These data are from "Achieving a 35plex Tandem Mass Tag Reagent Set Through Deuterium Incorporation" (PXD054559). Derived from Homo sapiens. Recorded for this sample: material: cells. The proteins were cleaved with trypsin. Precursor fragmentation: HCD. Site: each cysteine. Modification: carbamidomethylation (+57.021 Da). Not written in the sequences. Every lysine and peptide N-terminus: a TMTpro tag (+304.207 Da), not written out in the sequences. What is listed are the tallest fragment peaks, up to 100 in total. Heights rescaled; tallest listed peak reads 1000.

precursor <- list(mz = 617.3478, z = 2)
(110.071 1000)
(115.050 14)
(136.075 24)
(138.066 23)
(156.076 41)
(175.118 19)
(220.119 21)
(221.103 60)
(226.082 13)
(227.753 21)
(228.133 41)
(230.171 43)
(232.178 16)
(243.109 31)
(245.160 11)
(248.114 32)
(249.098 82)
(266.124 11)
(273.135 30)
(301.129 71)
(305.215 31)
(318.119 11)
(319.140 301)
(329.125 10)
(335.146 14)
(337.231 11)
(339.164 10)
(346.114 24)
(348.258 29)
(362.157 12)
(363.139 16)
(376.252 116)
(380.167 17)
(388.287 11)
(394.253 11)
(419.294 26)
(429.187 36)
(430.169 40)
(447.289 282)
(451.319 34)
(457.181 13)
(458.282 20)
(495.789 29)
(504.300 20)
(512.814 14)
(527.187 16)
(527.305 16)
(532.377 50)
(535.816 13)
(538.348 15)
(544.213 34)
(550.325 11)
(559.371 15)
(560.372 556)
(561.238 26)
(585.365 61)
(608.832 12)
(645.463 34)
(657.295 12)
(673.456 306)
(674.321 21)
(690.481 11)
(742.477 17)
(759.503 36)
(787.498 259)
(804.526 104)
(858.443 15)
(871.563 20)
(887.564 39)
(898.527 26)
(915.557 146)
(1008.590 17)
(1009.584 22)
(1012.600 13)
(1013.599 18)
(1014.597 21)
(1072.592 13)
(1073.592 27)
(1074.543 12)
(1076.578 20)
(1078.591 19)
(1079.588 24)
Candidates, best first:
* AALLNQHY [firm]
PTMs: only the fixed ones
Elemental formula: C50[13C]7H89N13[15N]2O15
Monoisotopic mass: 1232.6838 Da
Precursor mass error: -2.2 ppm
Matched intensity: 75%
Backbone bonds with an ion: 6 of 7
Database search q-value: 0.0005
Measured neutral mass: 1232.681 Da
Specificity: one end was not made by the enzyme
Assigned peaks: [(110.071, "Imm-H"), (136.075, "Imm-Y"), (228.133, "internal LN"), (243.109, "internal NQ"), (266.124, "internal QH"), (301.129, "y2-H2O"), (305.215, "whole tag"), (319.140, "y2"), (348.258, "a1"), (376.252, "b1"), (380.167, "internal NQH"), (419.294, "a2"), (429.187, "y3-H2O"), (430.169, "y3-NH3"), (447.289, "b2"), (532.377, "a3"), (544.213, "y4-NH3"), (560.372, "b3"), (561.238, "y4"), (608.832, "precursor-NH3++"), (645.463, "a4"), (657.295, "y5-NH3"), (673.456, "b4"), (674.321, "y5"), (759.503, "a5"), (787.498, "b5"), (858.443, "y7"), (887.564, "a6"), (898.527, "b6-NH3"), (915.557, "b6")]